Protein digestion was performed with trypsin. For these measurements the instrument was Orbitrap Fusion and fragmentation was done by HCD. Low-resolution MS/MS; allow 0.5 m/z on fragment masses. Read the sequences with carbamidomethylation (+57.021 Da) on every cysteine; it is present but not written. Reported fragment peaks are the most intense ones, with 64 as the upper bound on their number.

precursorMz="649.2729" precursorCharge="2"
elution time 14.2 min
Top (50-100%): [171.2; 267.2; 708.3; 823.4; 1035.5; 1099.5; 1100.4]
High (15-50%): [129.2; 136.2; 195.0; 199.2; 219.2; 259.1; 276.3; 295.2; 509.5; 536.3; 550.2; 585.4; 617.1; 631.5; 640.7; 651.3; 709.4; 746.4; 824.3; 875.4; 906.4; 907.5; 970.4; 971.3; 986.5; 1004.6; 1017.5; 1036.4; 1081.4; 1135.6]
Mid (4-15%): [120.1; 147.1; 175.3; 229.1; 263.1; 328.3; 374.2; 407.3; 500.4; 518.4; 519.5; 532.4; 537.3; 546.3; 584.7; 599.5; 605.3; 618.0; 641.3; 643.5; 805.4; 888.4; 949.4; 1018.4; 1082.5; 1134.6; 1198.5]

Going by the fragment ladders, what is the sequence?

The neutral mass calculated from the precursor m/z 649.2729 and charge 2+ is 1296.531 Da.

y series, C-terminal end first, starting from the mass of water plus a proton (19.018):
y1 175.3: +156.3 = R
y2 276.3: +101.0 = T
y3 407.3: +131.0 = M
y4 536.3: +129.0 = E
y5 651.3: +115.0 = D
y6 708.3: +57.0 = G
y7 823.4: +115.1 = D
y8 970.4: +147.0 = tentatively F, or M(+15.99)
y9 1099.5: +129.1 = E
y10 1198.5: +99.0 = V
Taking the last y ion from MH+ leaves 99.0 = V

Starting from a proton (1.007), the b series reads from the N-terminus:
b2 199.2: +198.2 = a gap that fits P + T, or V + V (order open)
b3 328.3: +129.1 = E

Sequence with mass gaps: VVE{147.0}DGDEMTR.

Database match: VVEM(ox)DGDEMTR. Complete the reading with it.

147.0: M(ox), 147.035 by calculation
The peptide's calculated mass is 1296.533 Da.

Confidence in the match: 99%
Fragment annotation: 171.2: a2 | 175.3: y1 | 199.2: b2 | 276.3: y2 | 328.3: b3 | 407.3: y3 | 536.3: y4 | 537.3: y4 M+1 | 550.2: y9²⁺ | 651.3: y5 | 708.3: y6 | 709.4: y6 M+1 | 805.4: y7-H2O | 823.4: y7 | 824.3: y7 M+1 | 970.4: y8 | 971.3: y8 M+1 | 1099.5: y9 | 1100.4: y9 M+1 | 1198.5: y10